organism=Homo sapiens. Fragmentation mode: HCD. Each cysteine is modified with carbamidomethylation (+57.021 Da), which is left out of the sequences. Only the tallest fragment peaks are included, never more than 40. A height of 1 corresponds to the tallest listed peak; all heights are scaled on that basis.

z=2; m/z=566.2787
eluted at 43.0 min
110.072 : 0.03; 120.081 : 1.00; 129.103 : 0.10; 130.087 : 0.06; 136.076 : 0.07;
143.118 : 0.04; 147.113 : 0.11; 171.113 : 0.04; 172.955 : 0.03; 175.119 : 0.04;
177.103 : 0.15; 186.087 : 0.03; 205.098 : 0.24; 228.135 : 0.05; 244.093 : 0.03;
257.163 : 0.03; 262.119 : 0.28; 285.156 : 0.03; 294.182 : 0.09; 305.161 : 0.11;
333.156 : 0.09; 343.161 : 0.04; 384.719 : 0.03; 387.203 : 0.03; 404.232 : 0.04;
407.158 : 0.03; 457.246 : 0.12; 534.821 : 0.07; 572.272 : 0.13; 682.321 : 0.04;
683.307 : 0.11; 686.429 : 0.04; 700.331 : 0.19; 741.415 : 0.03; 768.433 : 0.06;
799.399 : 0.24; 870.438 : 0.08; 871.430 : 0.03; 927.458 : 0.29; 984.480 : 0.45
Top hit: FGGAVQDYFK, probability 0.99
Modifications: none
Molecular formula: C54H74N12O15
Theoretical neutral mass: 1130.5397 Da
Intensity explained: 90%
Cleavages seen: 9 of 9
From protein: tRNA (guanine(6)-N(2))-methyltransferase THUMP3 (THUMPD3, Q9BV44)
Position in protein: 249-258
Species: Homo sapiens
Peak annotations: immonium F (120.081), y9 (984.480), y8 (927.458), b3 (262.119), b2 (205.098), y6 (799.399), y5 (700.331), a2 (177.103), y4 (572.272), y3 (457.246), a4 (305.161), y1 (147.113), y5-NH3 (683.307), y1-H2O (129.103), y2 (294.182), b4 (333.156), y7 (870.438), immonium Y (136.076), y1-NH3 (130.087), VQ internal (228.135), VQD internal (343.161), y5-H2O (682.321), AV internal (171.113), AV-CO internal (143.118), GGAV internal (285.156), QD internal (244.093), QDY internal (407.158), GGA internal (186.087)